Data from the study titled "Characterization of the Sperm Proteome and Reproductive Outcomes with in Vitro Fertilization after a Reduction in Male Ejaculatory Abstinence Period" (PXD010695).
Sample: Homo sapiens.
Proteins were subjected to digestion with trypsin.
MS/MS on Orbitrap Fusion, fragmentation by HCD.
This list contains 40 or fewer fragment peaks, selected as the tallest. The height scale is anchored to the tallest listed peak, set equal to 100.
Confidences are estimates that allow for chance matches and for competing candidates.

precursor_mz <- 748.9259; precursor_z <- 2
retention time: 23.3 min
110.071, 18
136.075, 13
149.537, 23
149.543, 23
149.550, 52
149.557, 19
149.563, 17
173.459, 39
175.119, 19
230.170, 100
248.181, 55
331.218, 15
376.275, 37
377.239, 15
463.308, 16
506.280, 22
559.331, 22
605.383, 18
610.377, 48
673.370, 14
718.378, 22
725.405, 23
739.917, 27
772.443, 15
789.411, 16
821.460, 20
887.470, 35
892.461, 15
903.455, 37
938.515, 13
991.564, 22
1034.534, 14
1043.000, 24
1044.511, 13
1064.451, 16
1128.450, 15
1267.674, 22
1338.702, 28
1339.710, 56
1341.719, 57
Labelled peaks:
y1 +K(+229.16): 376.275
y2 +S: 463.308
y4 +AA: 605.383
y6 +SE: 821.460
y8 +GI: 991.564
b1 +(+229.16)-F: 377.239
b2 +E: 506.280
b6: 892.461
b8 +AA: 1034.534
parent-H2O²⁺: 739.917
whole tag: 230.170
Candidate peptides:
1) (+229.16)-FEGISEAASK(+229.16)	99%
Modifications: a TMT 6/10/11-plex tag on the N-terminus and a TMT 6/10/11-plex tag on K10; Monoisotopic mass: 1495.8288 Da; Bond coverage: 6 of 9; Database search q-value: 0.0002; Protein match: Dynein axonemal heavy chain 7 (DNAH7, Q8WXX0); Organism: Homo sapiens; Observed mass: 1495.837 Da; Order taken from the database: G3-I4, S5-E6